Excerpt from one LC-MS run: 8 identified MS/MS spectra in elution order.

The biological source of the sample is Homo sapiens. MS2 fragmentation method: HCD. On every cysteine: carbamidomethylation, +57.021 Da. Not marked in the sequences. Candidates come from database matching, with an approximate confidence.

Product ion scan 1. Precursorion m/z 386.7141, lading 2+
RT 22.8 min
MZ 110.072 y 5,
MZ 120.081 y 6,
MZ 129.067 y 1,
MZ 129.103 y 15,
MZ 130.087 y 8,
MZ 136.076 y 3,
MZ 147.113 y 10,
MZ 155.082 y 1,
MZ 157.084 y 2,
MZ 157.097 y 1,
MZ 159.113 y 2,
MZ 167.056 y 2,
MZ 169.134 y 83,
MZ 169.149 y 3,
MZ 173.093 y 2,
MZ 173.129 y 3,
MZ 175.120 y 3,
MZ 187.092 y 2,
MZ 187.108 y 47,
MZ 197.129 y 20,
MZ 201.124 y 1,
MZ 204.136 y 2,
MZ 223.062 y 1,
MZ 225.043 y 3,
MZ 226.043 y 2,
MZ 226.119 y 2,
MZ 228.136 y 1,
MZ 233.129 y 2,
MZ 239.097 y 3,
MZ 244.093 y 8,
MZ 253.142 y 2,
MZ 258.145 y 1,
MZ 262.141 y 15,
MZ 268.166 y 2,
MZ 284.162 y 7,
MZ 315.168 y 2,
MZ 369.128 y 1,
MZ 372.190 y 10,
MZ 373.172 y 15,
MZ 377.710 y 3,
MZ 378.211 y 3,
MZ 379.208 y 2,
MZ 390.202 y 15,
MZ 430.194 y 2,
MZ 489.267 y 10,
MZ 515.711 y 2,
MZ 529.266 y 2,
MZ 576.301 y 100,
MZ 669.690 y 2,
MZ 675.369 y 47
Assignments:
y1 +K: 147.11
y2 +D: 262.14
y3 +Q: 390.20
y4 +V: 489.27
y5 +S: 576.30
y6 +V: 675.37
b2 +PV: 197.13
b3 +S: 284.16
y1-H2O: 129.10
y1-NH3: 130.09
y3-H2O: 372.19
y3-NH3: 373.17
a2: 169.13
parent-H2O++: 377.71
VS-CO internal: 159.11
VS internal: 187.11
VQ internal: 228.14
QD internal: 244.09
SVQ internal: 315.17
SVQD internal: 430.19
Matches:
1) PVSVQDK [99%]
Mods: none
Cleavages seen: 6 of 6

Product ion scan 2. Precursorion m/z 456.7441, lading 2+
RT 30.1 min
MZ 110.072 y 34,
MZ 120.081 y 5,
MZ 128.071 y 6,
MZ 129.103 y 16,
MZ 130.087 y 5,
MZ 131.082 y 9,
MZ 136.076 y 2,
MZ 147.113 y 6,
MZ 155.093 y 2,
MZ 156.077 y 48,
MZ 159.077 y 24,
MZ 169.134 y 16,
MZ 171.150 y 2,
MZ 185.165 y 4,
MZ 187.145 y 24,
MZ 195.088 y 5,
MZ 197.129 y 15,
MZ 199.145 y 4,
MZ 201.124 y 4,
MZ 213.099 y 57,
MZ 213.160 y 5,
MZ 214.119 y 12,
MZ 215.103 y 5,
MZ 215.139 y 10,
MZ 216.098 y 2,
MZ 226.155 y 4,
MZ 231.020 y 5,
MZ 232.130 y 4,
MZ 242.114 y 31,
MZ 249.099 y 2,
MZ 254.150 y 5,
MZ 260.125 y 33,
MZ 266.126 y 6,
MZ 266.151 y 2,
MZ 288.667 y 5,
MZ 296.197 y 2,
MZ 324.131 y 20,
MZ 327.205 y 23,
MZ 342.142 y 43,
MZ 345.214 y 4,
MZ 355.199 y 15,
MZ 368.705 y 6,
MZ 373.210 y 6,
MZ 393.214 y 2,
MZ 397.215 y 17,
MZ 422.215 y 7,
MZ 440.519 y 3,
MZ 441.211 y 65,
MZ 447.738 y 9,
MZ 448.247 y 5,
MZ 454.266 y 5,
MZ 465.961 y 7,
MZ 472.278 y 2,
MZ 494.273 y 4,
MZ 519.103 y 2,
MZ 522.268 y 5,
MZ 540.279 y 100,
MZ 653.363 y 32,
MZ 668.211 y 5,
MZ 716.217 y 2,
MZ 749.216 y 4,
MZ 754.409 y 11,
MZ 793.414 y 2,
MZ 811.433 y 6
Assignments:
y1 +H: 156.08
y2 +G: 213.10
y3 +E: 342.14
y4 +V: 441.21
y5 +V: 540.28
y6 +I: 653.36
y7 +T: 754.41
y8 +G: 811.43
b2 +TG: 159.08
b3 +T: 260.13
b4 +I: 373.21
b5 +V: 472.28
y2-H2O: 195.09
y3-H2O: 324.13
y5-H2O: 522.27
y7-H2O++: 368.71
y8-H2O++: 397.22
b3-H2O: 242.11
b4-H2O: 355.20
b5-H2O: 454.27
a2: 131.08
a3: 232.13
a4: 345.21
parent-H2O++: 447.74
VV-CO internal: 171.15
IV-CO internal: 185.17
TI-CO internal: 187.15
TI-H2O internal: 197.13
VV internal: 199.15
IV internal: 213.16
TI internal: 215.14
imm H: 110.07
Matches:
1) TGTIVVEGH [99%]
Mods: none
Cleavages seen: 8 of 8

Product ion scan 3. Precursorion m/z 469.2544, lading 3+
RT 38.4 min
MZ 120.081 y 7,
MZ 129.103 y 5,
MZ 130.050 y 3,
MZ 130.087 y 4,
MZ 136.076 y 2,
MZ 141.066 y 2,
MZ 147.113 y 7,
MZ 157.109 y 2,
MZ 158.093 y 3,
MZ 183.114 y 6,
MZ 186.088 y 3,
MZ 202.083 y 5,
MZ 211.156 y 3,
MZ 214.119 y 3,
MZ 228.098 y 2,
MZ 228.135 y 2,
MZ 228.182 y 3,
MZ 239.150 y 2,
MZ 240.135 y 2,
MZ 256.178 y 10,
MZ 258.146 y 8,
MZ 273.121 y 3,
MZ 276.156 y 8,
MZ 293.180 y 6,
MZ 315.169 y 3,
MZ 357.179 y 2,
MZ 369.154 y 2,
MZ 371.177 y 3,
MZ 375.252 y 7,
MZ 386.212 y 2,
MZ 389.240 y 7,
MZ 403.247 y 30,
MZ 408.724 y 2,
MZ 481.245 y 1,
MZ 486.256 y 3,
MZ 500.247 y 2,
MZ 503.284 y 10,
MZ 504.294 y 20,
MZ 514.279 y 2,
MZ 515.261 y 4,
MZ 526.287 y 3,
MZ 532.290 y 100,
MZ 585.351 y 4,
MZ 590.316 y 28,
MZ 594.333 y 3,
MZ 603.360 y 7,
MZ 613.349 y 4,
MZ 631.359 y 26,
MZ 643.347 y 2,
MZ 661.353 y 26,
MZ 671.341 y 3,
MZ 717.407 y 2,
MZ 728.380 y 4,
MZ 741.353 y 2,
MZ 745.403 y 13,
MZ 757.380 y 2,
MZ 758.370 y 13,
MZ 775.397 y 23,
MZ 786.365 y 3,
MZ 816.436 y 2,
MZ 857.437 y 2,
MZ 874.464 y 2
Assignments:
y1 +K: 147.11
y2 +E: 276.16
y3 +L: 389.24
y4 +N: 503.28
y5 +S: 590.32
y6 +A: 661.35
y7 +N: 775.40
y8 +V: 874.46
b2 +RV: 256.18
b3 +F: 403.25
b4 +E: 532.29
b5 +V: 631.36
b6 +N: 745.40
b7 +A: 816.44
b7++: 408.72
y1-H2O: 129.10
y1-NH3: 130.09
y2-H2O: 258.15
y4-NH3: 486.26
y6-H2O: 643.35
y7-H2O: 757.38
y7-NH3: 758.37
y8-NH3: 857.44
b2-NH3: 239.15
b4-H2O: 514.28
b4-NH3: 515.26
b5-H2O: 613.35
b6-NH3: 728.38
a2: 228.18
a3: 375.25
a4: 504.29
a5: 603.36
a6: 717.41
NA-CO internal: 158.09
NA internal: 186.09
SN internal: 202.08
VN internal: 214.12
NL internal: 228.14
NAS internal: 273.12
SNL internal: 315.17
NLE internal: 357.18
imm F: 120.08
Matches:
1) RVFEVNASNLEK [99%]
Mods: none
Cleavages seen: 10 of 11

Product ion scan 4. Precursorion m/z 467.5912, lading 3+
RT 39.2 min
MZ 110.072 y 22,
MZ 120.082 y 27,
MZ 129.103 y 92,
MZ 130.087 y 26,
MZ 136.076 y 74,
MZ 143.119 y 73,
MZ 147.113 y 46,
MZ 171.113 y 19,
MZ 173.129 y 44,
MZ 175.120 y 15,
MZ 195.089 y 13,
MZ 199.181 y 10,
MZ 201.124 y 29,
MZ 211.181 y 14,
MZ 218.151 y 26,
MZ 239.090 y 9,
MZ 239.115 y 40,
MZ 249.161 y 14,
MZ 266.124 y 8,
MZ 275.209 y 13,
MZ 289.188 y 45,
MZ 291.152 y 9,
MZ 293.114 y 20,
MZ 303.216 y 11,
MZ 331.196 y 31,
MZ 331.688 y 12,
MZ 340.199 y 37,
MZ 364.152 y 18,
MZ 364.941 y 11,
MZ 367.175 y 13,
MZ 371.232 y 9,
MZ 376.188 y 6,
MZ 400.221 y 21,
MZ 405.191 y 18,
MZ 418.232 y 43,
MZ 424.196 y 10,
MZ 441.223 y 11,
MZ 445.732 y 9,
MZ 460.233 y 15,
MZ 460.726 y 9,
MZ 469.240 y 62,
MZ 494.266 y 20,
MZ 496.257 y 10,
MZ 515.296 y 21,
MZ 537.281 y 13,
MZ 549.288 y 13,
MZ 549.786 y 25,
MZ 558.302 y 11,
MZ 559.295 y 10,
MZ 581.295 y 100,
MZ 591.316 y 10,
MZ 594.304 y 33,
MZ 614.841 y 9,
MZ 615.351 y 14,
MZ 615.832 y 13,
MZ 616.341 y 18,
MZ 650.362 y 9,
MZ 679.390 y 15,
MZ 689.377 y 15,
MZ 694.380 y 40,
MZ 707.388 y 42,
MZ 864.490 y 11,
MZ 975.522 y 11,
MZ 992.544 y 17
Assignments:
y1 +K: 147.11
y2 +A: 218.15
y3 +A: 289.19
y4 +E: 418.23
y5 +Y: 581.30
y5++: 291.15
y6 +L: 694.38
y8 +GL: 864.49
y9 +Q: 992.54
y11++ +TH: 615.83
b2 +GL: 171.11
b5 +THQ: 537.28
b6 +G: 594.30
b7 +L: 707.39
y1-H2O: 129.10
y1-NH3: 130.09
y2-NH3: 201.12
y4-H2O: 400.22
y9-NH3: 975.52
b7-H2O: 689.38
a2: 143.12
a7: 679.39
TH internal: 239.12
HQ internal: 266.12
YE internal: 293.11
YEA internal: 364.15
THQ internal: 367.18
THQG internal: 424.20
imm H: 110.07
imm Y: 136.08
Matches:
1) GLTHQGLLYEAAK [99%]
Mods: none
Cleavages seen: 10 of 12

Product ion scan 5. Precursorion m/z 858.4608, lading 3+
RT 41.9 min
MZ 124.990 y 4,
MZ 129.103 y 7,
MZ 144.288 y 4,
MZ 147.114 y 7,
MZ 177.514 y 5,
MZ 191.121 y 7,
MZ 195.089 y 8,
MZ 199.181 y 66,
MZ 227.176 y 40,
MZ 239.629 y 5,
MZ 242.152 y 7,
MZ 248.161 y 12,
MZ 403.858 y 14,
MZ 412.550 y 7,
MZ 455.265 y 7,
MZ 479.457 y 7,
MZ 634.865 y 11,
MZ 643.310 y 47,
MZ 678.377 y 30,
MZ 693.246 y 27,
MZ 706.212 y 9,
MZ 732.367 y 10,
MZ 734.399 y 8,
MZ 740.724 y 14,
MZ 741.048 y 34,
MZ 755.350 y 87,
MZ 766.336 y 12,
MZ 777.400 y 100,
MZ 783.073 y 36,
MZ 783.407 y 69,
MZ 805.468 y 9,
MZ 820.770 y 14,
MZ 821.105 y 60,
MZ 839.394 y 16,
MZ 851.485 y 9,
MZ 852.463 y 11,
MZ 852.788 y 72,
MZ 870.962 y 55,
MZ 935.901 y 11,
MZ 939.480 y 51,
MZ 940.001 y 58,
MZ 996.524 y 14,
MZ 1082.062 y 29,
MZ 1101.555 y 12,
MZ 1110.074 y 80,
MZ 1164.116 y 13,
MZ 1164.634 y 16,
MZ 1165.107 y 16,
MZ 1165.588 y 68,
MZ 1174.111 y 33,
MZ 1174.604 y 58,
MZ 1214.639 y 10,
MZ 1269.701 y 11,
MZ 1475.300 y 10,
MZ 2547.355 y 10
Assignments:
y1 +K: 147.11
y2 +T: 248.16
y6: 732.37
y11++: 634.87
y12++ +S: 678.38
y16++: 870.96
y17++ +H: 939.48
y21++: 1110.07
y22++ +Q: 1174.11
y22+++: 783.07
y23+++ +L: 820.77
b2 +LL: 227.18
y1-H2O: 129.10
y13-NH3++: 734.40
y21-NH3++: 1101.56
y22-H2O++: 1165.11
y22-NH3++: 1165.59
a2: 199.18
parent-H2O+++: 852.46
parent-NH3+++: 852.79
HG internal: 195.09
LQ internal: 242.15
y22+++ isotope: 783.41
y22++ isotope: 1174.60
Matches:
1) LLQGGNLHGQAESPLGIRPQQMTK [90%]
Mods: none
Cleavages seen: 10 of 23

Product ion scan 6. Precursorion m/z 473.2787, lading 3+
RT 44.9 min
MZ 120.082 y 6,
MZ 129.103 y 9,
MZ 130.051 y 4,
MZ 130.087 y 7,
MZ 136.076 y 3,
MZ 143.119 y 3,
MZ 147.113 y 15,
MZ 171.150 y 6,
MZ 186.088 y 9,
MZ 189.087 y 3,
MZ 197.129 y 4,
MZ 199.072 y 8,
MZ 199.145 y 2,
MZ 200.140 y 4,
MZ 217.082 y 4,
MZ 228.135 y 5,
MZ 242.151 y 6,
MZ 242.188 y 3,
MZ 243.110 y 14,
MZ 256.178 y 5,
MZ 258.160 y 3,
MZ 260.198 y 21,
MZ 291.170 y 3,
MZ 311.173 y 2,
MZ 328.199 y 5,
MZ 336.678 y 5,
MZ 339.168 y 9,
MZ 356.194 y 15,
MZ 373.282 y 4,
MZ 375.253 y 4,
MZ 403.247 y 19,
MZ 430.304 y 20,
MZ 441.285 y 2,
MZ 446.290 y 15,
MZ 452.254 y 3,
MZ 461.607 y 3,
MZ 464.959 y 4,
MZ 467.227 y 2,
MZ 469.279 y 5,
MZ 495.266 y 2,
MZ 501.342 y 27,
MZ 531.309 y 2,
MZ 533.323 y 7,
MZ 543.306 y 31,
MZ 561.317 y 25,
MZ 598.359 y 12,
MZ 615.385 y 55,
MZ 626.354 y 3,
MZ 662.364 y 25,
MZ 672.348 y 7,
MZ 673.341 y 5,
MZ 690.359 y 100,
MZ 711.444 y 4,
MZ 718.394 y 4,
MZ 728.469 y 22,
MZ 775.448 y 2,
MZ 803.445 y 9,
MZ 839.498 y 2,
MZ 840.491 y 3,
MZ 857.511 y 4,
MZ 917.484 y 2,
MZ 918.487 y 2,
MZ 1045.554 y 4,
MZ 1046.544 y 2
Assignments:
y1 +K: 147.11
y2 +I: 260.20
y3 +I: 373.28
y4 +G: 430.30
y5 +A: 501.34
y6 +N: 615.39
y7 +L: 728.47
y8 +E: 857.51
b2 +RV: 256.18
b3 +F: 403.25
b5 +AS: 561.32
b6 +E: 690.36
b7 +L: 803.45
b8 +N: 917.48
b10 +AG: 1045.55
y1-H2O: 129.10
y1-NH3: 130.09
y2-H2O: 242.19
y6-NH3: 598.36
y7-NH3: 711.44
y8-H2O: 839.50
y8-NH3: 840.49
b5-H2O: 543.31
b6-H2O: 672.35
b6-H2O++: 336.68
a3: 375.25
a5: 533.32
a6: 662.36
a7: 775.45
NA internal: 186.09
SE-CO internal: 189.09
SE-H2O internal: 199.07
LN-CO internal: 200.14
SE internal: 217.08
LN internal: 228.14
AGI internal: 242.15
NAG internal: 243.11
LNAG internal: 356.19
imm F: 120.08
b8 isotope: 918.49
Matches:
1) RVFASELNAGIIK [99%]
Mods: none
Cleavages seen: 10 of 12

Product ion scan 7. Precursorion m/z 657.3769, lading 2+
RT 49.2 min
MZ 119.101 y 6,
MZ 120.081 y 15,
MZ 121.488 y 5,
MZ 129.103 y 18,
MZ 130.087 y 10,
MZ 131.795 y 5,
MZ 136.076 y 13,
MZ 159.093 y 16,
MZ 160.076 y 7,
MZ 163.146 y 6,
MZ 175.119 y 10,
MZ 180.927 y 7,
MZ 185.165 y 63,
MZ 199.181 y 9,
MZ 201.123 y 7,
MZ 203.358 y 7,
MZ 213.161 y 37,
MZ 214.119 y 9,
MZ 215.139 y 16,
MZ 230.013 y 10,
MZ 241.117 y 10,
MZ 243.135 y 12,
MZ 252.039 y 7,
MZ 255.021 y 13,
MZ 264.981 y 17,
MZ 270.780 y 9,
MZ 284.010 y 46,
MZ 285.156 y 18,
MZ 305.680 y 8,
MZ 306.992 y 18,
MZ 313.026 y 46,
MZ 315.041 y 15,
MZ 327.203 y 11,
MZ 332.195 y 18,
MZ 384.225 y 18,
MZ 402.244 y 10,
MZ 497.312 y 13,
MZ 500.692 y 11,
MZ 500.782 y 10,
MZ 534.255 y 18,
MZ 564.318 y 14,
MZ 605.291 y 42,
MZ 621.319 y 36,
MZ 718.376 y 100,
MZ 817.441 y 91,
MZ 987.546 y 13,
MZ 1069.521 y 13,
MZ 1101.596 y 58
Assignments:
y3 +GQK: 332.20
y5 +SD: 534.26
y6 +A: 605.29
y7 +L: 718.38
y8 +V: 817.44
y10 +GL: 987.55
y11 +N: 1101.60
b2 +IV: 213.16
b3 +N: 327.20
b4 +G: 384.23
b5 +L: 497.31
y1-H2O: 129.10
y1-NH3: 130.09
a2: 185.17
VN internal: 214.12
NGL internal: 285.16
Matches:
1) IVNGLVLASDGQK [99%]
Mods: none
Cleavages seen: 8 of 12

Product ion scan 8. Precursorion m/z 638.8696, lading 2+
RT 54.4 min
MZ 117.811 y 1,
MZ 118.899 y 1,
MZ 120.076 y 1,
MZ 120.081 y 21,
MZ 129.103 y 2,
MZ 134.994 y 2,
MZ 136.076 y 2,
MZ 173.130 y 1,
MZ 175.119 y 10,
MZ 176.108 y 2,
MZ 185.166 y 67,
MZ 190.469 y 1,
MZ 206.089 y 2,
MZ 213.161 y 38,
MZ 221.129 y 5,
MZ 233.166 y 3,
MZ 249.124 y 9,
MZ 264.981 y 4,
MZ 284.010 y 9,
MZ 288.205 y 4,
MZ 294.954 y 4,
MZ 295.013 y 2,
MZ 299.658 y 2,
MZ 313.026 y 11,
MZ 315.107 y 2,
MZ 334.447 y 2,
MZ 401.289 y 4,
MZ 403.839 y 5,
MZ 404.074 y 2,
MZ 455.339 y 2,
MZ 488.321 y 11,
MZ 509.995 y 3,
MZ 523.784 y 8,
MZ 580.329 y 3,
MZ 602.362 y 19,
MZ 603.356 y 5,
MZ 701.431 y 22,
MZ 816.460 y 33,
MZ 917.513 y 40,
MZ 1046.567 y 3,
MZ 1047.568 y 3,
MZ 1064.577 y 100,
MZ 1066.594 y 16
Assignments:
y1 +R: 175.12
y2 +L: 288.21
y3 +I: 401.29
y4 +S: 488.32
y5 +N: 602.36
y6 +V: 701.43
y7 +D: 816.46
y8 +T: 917.51
y9 +F: 1064.58
b2 +VI: 213.16
y9-H2O: 1046.57
y9-H2O++: 523.78
y10-H2O++: 580.33
a2: 185.17
FT-CO internal: 221.13
FT internal: 249.12
imm F: 120.08
y9-H2O isotope: 1047.57
Matches:
1) VIFTDVNSILR [99%]
Mods: none
Cleavages seen: 9 of 10